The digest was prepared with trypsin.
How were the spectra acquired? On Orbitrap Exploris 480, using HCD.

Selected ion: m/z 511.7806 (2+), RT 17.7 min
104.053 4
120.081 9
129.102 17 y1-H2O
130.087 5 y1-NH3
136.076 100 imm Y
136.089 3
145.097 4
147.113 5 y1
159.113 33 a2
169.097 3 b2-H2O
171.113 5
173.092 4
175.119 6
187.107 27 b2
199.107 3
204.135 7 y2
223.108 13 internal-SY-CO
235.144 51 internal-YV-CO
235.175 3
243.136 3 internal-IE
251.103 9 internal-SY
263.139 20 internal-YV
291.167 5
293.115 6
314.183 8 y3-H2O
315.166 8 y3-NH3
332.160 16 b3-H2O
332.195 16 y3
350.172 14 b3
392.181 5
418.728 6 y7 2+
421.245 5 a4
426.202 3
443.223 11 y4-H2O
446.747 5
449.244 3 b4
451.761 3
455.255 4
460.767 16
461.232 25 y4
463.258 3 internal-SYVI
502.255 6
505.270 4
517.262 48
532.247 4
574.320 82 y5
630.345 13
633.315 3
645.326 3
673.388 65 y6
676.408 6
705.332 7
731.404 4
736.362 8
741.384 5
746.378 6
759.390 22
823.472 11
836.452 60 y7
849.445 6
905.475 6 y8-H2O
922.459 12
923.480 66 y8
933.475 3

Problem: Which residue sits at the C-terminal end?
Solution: That is lysine (K).

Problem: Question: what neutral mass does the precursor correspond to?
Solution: 1021.547 Da, obtained as 2 × (m/z − 1.00728).

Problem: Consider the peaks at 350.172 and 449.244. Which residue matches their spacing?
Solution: For a gap of 99.072, the match is valine (V), with residue mass 99.068.

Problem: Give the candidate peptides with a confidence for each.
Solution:
1. VSYVIEQGK: secure

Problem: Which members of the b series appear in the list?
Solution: b2, b3 and b4.

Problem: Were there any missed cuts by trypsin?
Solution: Missed sites: 0.

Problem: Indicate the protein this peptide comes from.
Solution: 4-hydroxyphenylpyruvate dioxygenase (Celly_1077, F0REV1, Cellulophaga lytica), residues 66 to 74.

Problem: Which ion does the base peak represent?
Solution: That peak, m/z 136.076, is imm Y: the immonium ion of tyrosine.